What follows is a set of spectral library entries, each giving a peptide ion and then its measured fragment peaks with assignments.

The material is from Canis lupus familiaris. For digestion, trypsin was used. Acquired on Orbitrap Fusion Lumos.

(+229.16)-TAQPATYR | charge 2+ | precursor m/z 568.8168
530.31 : 1000 (b3) | 981.51 : 708
175.12 : 562 (y1) | 230.17 : 536 (intact tag)
607.32 : 368 (y5) | 799.45 : 339 (b6)
1092.60 : 310 | 806.42 : 291 (y7)
402.25 : 276 (b2) | 907.46 : 251
331.22 : 249 (b1) | 698.40 : 245 (b5)
460.95 : 237 | 590.29 : 210 (y5-17)
321.16 : 198 (y2-17) | 460.61 : 166
136.08 : 159 (immonium Y) | 978.50 : 152
1118.62 : 143 | 781.44 : 131 (b6-18)
158.09 : 119 (y1-17) | 550.30 : 105
237.12 : 105 (TY-28 internal) | 514.63 : 105
303.22 : 104 (a1) | 173.15 : 101
771.45 : 101 (a6) | 270.14 : 96 (PAT internal)
265.66 : 95 | 502.32 : 95 (a3)
252.13 : 75 (PAT-18 internal) | 338.18 : 75 (y2)
265.12 : 74 (TY internal) | 603.37 : 73
735.38 : 70 (y6) | 538.33 : 68
755.43 : 67 | 206.09 : 65
374.26 : 65 (a2) | 422.20 : 63 (y3-17)
349.71 : 61 | 718.35 : 58 (y6-17)
314.19 : 57 | 961.49 : 56
112.09 : 56 (immonium R-17) | 937.48 : 54
677.23 : 54 | 287.19 : 54
433.21 : 54 (PATY internal) | 514.96 : 53
934.52 : 52 | 530.27 : 50
627.36 : 50 (b4) | 384.24 : 44 (b2-18)
248.18 : 42 | 990.53 : 42
1010.50 : 42 | 471.78 : 41
1036.02 : 41 | 157.11 : 39 (y1-18)
626.73 : 38 | 188.16 : 38
250.78 : 37 | 186.15 : 36
P(correct): 99%

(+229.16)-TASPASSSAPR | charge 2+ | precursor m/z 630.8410
1106.56 : 1000 | 931.46 : 582
230.17 : 570 (intact tag) | 255.15 : 394 (y2-17)
622.34 : 372 | 331.22 : 363 (b1)
1103.55 : 336 | 489.29 : 331 (b3)
1032.51 : 266 | 930.45 : 253
609.33 : 223 | 303.22 : 222 (a1)
402.25 : 215 (b2) | 990.51 : 213
175.12 : 202 (y1) | 616.34 : 191
860.43 : 182 | 246.16 : 180
772.39 : 163 (y8) | 1089.54 : 146
918.48 : 120 (b8) | 272.17 : 115 (y2)
287.19 : 101 | 901.46 : 99
657.38 : 94 (b5) | 989.51 : 88 (b9)
508.76 : 83 | 173.15 : 81
832.45 : 81 | 859.43 : 76 (y9)
186.15 : 72 | 176.16 : 69
140.08 : 68 | 1076.55 : 59
1031.51 : 59 | 962.51 : 58
814.44 : 56 | 499.31 : 55
374.26 : 55 (a2) | 1062.52 : 54
1016.51 : 54 | 1071.52 : 54
110.07 : 53 | 461.29 : 52 (a3)
972.50 : 51 | 744.41 : 49 (b6)
1085.54 : 49 | 604.30 : 49 (y6)
430.24 : 46 (y4) | 353.70 : 45
294.17 : 45 | 941.35 : 43
625.30 : 42 | 158.09 : 41 (y1-17)
988.48 : 40 | 362.20 : 39
188.16 : 38 | 221.40 : 38
804.46 : 37 | 343.16 : 37 (SPAS internal)
879.25 : 36 | 912.45 : 35 (y10-18)
216.98 : 34 | 344.21 : 34
P(correct): 99%

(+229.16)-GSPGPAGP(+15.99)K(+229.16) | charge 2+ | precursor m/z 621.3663
884.51 : 1000 | 358.23 : 770
546.35 : 581 (y3) | 330.23 : 537
230.17 : 512 (intact tag) | 603.42 : 405
489.32 : 379 (y2) | 1083.60 : 305
287.19 : 281 (b1) | 1086.61 : 264
714.44 : 246 (y5) | 771.46 : 225 (y6)
603.37 : 175 | 753.41 : 165 (b7)
528.30 : 156 (b4) | 668.39 : 144 (a6)
696.39 : 131 (b6) | 288.24 : 130
301.24 : 127 | 248.18 : 125
612.36 : 123 (precursor-18^2) | 1012.56 : 123
727.38 : 119 | 442.75 : 109
576.81 : 92 | 471.27 : 92 (b3)
428.21 : 84 | 357.72 : 80 (y5^2)
861.13 : 79 | 836.47 : 78
329.24 : 77 | 273.21 : 73
173.45 : 71 | 181.41 : 71
200.56 : 70 | 233.43 : 66
299.82 : 66 | 173.15 : 66
185.56 : 65 | 190.73 : 62
265.66 : 61 | 230.16 : 57
143.82 : 54 | 136.88 : 51
116.54 : 51 | 115.90 : 51
139.58 : 50 | 150.22 : 49
109.55 : 48
P(correct): 90%

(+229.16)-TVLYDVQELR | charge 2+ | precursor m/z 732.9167
821.46 : 1000 (b5) | 644.37 : 890 (y5)
230.17 : 821 (intact tag) | 288.20 : 483 (y2)
430.29 : 472 (b2) | 543.37 : 445 (b3)
175.12 : 387 (y1) | 331.22 : 341 (b1)
1035.55 : 324 (y8) | 1306.70 : 297
920.53 : 206 (b6) | 706.44 : 195 (b4)
303.22 : 178 (a1) | 922.46 : 175 (y7)
402.29 : 173 (a2) | 1048.58 : 166 (b7)
1235.67 : 165 | 287.19 : 145
1134.61 : 142 (y9) | 248.18 : 137
376.28 : 135 | 1177.64 : 134
424.25 : 130 | 329.24 : 129
158.09 : 116 (y1-17) | 1035.43 : 115
271.17 : 108 (y2-17) | 136.08 : 107 (immonium Y)
1365.71 : 107 | 1428.52 : 107
310.79 : 104 | 800.99 : 103
797.60 : 99 | 176.16 : 97
311.47 : 87 | 308.77 : 86
101.07 : 82 (immonium Q) | 142.13 : 82
110.07 : 81 | 194.48 : 77
169.81 : 75 | 171.77 : 73
152.44 : 70 | 134.17 : 69
135.62 : 61 | 132.08 : 61
125.96 : 60 | 102.11 : 59
115.15 : 57 | 125.48 : 56
104.75 : 50 | 102.60 : 49
P(correct): 99%

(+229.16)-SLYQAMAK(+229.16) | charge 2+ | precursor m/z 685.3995
230.17 : 1000 (intact tag) | 376.28 : 561 (y1)
653.35 : 442 | 430.29 : 396 (b2)
721.41 : 383 (b4) | 317.20 : 371 (b1)
649.39 : 362 (y4) | 792.44 : 353 (b5)
923.49 : 317 (b6) | 1211.67 : 309
447.31 : 287 (y2) | 593.35 : 284 (b3)
248.18 : 217 | 1214.68 : 193
578.35 : 192 (y3) | 940.51 : 191 (y6)
1140.63 : 169 | 777.45 : 162 (y5)
175.12 : 150 | 402.29 : 145 (a2)
343.25 : 127 | 1053.60 : 126 (y7)
1151.58 : 123 | 994.52 : 110 (b7)
565.35 : 107 (a3) | 289.21 : 105 (a1)
522.30 : 103 | 570.38 : 101
784.41 : 89 | 693.41 : 87 (a4)
188.16 : 79 | 173.15 : 72
676.89 : 72 (precursor-17^2) | 273.21 : 72
456.34 : 70 | 475.34 : 67
1195.64 : 67 | 321.21 : 60
1005.50 : 60 | 186.15 : 54
301.21 : 52 | 671.35 : 50
110.07 : 49 | 176.16 : 49
315.26 : 49 | 136.08 : 48 (immonium Y)
371.87 : 48 | 764.45 : 48 (a5)
505.25 : 47 | 416.23 : 44
581.85 : 44 | 390.15 : 43
241.59 : 43 | 355.07 : 43
538.26 : 42 | 260.95 : 40
229.17 : 39 | 330.27 : 38
254.43 : 36 | 221.53 : 36
141.02 : 28 | 140.66 : 28
P(correct): 99%